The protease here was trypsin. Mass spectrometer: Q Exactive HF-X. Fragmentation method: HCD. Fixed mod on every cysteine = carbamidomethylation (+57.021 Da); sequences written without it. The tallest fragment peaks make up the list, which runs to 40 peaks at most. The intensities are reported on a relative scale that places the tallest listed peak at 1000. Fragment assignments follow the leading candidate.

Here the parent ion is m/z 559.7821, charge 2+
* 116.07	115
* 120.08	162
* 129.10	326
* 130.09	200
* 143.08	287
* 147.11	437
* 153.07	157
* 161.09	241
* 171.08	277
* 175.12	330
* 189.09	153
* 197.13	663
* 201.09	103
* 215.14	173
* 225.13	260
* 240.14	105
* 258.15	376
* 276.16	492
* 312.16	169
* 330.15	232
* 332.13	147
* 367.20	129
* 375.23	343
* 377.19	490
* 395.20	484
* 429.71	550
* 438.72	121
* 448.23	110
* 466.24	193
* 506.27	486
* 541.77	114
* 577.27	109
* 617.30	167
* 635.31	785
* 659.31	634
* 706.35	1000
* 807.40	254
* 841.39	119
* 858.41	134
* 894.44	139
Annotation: 147.11 [y1 +K], 276.16 [y2 +E], 375.23 [y3 +V], 506.27 [y4 +M], 635.31 [y5 +E], 706.35 [y6 +A], 807.40 [y7 +T], 894.44 [y8 +S], 225.13 [b2 +(pyro)-EL], 312.16 [b3 +S], 129.10 [y1-H2O], 130.09 [y1-NH3], 258.15 [y2-H2O], 617.30 [y5-H2O], 438.72 [y8-H2O^2+], 395.20 [b4-H2O], 466.24 [b5-H2O], 197.13 [a2], 161.09 [internal ST-CO], 171.08 [internal ST-H2O], 189.09 [internal ST], 201.09 [internal AE], 332.13 [internal AEM]
Rank 1: (pyro)-ELSTAEMVEK (75%)